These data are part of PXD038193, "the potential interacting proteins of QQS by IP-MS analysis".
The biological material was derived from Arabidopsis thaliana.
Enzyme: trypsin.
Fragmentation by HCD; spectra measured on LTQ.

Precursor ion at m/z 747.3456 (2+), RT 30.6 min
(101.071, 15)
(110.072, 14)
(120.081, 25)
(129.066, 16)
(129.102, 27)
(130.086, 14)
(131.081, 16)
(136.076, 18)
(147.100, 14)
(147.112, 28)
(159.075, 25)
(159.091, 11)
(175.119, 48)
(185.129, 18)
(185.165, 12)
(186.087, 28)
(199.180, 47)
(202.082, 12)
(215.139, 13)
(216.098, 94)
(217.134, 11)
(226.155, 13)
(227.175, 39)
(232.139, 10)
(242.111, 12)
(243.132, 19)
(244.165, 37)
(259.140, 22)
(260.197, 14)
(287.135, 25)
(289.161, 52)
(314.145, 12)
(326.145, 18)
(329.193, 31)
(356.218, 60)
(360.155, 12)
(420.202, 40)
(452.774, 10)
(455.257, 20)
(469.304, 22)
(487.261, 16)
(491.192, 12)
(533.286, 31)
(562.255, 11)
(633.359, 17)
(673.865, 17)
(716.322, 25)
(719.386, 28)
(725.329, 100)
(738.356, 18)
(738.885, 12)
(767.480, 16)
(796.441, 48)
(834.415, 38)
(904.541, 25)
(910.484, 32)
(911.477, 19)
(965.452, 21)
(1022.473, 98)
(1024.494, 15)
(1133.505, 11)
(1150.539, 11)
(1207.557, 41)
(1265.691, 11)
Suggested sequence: SAGAGQGMDSVLMGGR (0.99)
Modified residues: none
Precursor mass error: +0.3 ppm
Intensity explained: 41%
Bond coverage: 13 of 15
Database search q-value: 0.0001
Neutral mass: 1492.677 Da
Assignments:
(101.071, 15) <imm. Q>
(110.072, 14) <unassigned>
(120.081, 25) <unassigned>
(129.066, 16) <unassigned>
(129.102, 27) <unassigned>
(130.086, 14) <unassigned>
(131.081, 16) <a2>
(136.076, 18) <unassigned>
(147.100, 14) <unassigned>
(147.112, 28) <unassigned>
(159.075, 25) <b2>
(159.091, 11) <unassigned>
(175.119, 48) <y1>
(185.129, 18) <unassigned>
(185.165, 12) <unassigned>
(186.087, 28) <GAG internal>
(199.180, 47) <unassigned>
(202.082, 12) <unassigned>
(215.139, 13) <unassigned>
(216.098, 94) <b3>
(217.134, 11) <unassigned>
(226.155, 13) <unassigned>
(227.175, 39) <unassigned>
(232.139, 10) <y2>
(242.111, 12) <unassigned>
(243.132, 19) <unassigned>
(244.165, 37) <unassigned>
(259.140, 22) <a4>
(260.197, 14) <unassigned>
(287.135, 25) <b4>
(289.161, 52) <y3>
(314.145, 12) <GAGQ internal>
(326.145, 18) <b5-H2O>
(329.193, 31) <unassigned>
(356.218, 60) <unassigned>
(360.155, 12) <unassigned>
(420.202, 40) <y4>
(452.774, 10) <unassigned>
(455.257, 20) <unassigned>
(469.304, 22) <unassigned>
(487.261, 16) <unassigned>
(491.192, 12) <unassigned>
(533.286, 31) <y5>
(562.255, 11) <unassigned>
(633.359, 17) <unassigned>
(673.865, 17) <unassigned>
(716.322, 25) <unassigned>
(719.386, 28) <y7>
(725.329, 100) <unassigned>
(738.356, 18) <unassigned>
(738.885, 12) <unassigned>
(767.480, 16) <unassigned>
(796.441, 48) <unassigned>
(834.415, 38) <y8>
(904.541, 25) <unassigned>
(910.484, 32) <unassigned>
(911.477, 19) <unassigned>
(965.452, 21) <y9>
(1022.473, 98) <y10>
(1024.494, 15) <unassigned>
(1133.505, 11) <y11-NH3>
(1150.539, 11) <y11>
(1207.557, 41) <y12>
(1265.691, 11) <unassigned>
Likely co-fragmented peptide: LIEILNPQNKPGR [z=2] - 227.175: b2, 329.193: y3, 356.218: b3, 469.304: b4, 796.441: y7, 910.484: y8, 1265.691: y11